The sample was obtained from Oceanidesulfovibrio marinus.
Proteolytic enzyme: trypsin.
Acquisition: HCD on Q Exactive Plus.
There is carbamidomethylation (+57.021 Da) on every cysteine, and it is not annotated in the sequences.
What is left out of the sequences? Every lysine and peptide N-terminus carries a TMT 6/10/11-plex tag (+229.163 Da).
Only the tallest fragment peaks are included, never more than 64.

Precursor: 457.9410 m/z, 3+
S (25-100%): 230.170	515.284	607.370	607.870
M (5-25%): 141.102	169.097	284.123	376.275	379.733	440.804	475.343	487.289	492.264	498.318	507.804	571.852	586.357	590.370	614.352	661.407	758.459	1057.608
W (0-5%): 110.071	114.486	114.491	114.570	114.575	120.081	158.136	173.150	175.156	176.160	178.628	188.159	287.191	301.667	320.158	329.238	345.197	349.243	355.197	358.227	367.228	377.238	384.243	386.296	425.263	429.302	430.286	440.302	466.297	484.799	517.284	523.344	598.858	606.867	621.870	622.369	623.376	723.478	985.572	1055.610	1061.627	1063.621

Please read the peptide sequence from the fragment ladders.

In neutral form, the 3+ precursor at m/z 457.9410 has a mass of 1370.801 Da.

Beginning at water plus a proton (19.018), read the y ions from the C-terminus:
y1 376.275: +357.257 = K(+229.16)
y2 475.343: +99.068 = V
y3 590.370: +115.027 = D
y4 661.407: +71.037 = A
y5 758.459: +97.052 = P
Subtract the last y ion from the whole peptide (MH+): 613.35 = a stretch that the mass alone does not identify

Here is the b series, read from the N-terminus and starting from a proton (1.007):
b1 287.191: +286.184 = G with the terminal +229.16
b2 384.243: +97.052 = P
b3 515.284: +131.041 = M
b4 614.352: +99.068 = V

Answer: the peptide is GPMVPADVK, with calculated mass 1370.800 Da.

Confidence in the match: 0.99
Ions assigned:
  376.275 y1
  475.343 y2
  590.370 y3
  661.407 y4
  758.459 y5
  379.733 y5(2+)
  287.191 b1
  384.243 b2
  515.284 b3
  614.352 b4
  487.289 a3
  586.357 a4
  284.123 int PAD
  230.170 tag ion